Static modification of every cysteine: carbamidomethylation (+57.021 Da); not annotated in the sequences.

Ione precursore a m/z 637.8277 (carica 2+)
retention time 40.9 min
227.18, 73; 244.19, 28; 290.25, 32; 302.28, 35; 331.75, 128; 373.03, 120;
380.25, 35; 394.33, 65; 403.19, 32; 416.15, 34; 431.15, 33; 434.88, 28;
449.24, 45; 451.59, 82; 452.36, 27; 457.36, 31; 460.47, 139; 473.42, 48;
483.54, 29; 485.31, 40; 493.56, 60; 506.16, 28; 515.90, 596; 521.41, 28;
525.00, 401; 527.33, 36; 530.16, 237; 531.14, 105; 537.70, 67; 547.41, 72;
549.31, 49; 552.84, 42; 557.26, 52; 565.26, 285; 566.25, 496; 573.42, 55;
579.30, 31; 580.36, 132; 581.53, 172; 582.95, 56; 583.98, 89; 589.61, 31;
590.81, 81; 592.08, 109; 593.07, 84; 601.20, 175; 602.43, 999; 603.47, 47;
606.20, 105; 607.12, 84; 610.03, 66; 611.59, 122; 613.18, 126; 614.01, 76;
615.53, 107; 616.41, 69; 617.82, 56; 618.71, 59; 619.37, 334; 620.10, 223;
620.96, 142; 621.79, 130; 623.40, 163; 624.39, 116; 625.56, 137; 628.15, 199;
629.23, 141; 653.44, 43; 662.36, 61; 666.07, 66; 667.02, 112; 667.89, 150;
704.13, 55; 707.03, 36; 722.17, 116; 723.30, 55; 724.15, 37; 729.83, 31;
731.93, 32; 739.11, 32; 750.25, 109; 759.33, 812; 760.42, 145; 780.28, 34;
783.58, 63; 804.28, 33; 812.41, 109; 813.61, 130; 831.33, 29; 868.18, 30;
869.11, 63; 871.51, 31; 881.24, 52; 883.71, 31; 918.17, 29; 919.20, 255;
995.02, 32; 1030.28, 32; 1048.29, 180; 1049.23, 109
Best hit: LLECPHMNVR(+6.02)
Confidence: high
Modifications: a heavy SILAC label on R10 | Calculated mass: 1273.6367 Da | Precursor mass error: +3.3 ppm | Matched intensity: 26% | Bonds covered: 6 of 9 | From protein: Importin-4 (Ipo4, Q8VI75) | Protein positions: 706-715 | Protein's organism: Mus musculus | Measured neutral mass: 1273.641 Da | Order taken from the database: N8-R10
Peak identities: y(4) (525.00) | y(5) 2+ (331.75) | y(6) (759.33) | y(7) (919.20) | y(8) (1048.29) | b(4) (515.90) | b(5) (613.18) | b(6) (750.25) | b(7) (881.24) | y(8)-H2O (1030.28) | y(6) M+1 (760.42) | y(8) M+1 (1049.23)

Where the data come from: Source organism: Mus musculus. Conditions of this sample: strain: TtT/GF; material: cultured cells; silac mix: vehicle (light) and SB431542 TGFβ receptor I inhibitor (heavy); fraction: fraction 15. The digestion used trypsin. Instrument: LTQ Orbitrap. The fragment scans are low resolution (about ±0.5 m/z).